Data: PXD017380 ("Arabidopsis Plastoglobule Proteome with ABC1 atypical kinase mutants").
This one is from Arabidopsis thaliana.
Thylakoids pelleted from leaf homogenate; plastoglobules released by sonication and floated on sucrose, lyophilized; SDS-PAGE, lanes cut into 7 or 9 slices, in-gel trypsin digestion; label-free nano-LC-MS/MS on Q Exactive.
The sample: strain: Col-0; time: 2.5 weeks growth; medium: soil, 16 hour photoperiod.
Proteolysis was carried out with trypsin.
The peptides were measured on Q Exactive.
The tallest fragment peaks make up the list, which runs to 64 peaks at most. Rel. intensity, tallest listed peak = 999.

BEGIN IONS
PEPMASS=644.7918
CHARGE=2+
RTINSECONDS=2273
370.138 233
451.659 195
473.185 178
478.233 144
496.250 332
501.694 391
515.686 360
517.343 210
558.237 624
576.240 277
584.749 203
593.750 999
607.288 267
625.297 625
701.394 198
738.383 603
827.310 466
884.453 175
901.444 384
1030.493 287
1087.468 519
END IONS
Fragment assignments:
496.250	y3 +W[Oxidation]FK
625.297	y4 +E
738.383	y5 +I
901.444	y6 +Y
1030.493	y7 +E
607.288	y4-H2O
ID: EEEYIEW[Oxidation]FK
Estimated confidence: likely